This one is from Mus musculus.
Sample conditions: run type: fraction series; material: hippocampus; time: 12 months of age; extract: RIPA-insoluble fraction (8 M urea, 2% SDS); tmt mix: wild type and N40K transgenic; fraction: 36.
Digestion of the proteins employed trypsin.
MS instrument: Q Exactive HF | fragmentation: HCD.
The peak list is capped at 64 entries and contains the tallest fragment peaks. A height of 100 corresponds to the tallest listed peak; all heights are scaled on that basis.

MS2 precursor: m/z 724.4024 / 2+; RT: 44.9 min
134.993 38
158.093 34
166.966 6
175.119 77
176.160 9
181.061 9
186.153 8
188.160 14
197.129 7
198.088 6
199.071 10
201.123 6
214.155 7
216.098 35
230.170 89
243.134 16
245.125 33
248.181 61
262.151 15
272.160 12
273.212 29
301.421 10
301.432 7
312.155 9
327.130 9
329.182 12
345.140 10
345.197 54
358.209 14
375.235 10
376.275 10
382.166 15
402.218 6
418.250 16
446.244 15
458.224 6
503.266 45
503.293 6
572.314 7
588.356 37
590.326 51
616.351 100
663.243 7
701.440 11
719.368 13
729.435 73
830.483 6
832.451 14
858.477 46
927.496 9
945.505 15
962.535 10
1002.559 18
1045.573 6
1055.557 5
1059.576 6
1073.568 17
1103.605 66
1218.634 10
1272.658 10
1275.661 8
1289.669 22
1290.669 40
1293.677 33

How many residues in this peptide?
Residue count: 11.

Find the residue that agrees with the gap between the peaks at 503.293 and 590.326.
Here the gap is 87.033, a match for serine (S) with its residue mass of 87.032.

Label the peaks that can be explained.
y1 175.12
y2 262.15
y3 375.24
y4 503.29
y5 590.33
y6 719.37
y7 832.45
y9 1002.56
y10 1103.61
b1 345.20
b2 446.24
b3 503.27
b4 616.35
b5 729.44
b6 858.48
b7 945.51
b8 1073.57
y1-NH3 158.09
y2-NH3 245.13
y3-NH3 358.21
y5-H2O 572.31
b7-H2O 927.50
b8-H2O 1055.56
a2 418.25
a4 588.36
a5 701.44
a6 830.48
a8 1045.57
int. SQ-H2O 198.09
int. LS 201.12
int. SQ 216.10
int. LE 243.13
int. TGL 272.16
int. ESQ-H2O 327.13
int. SQL 329.18
int. ESQ 345.14
int. LESQ 458.22
cleaved tag 230.17

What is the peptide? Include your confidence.
(+229.16)-N(+0.98)TGLLESQLSR, 99%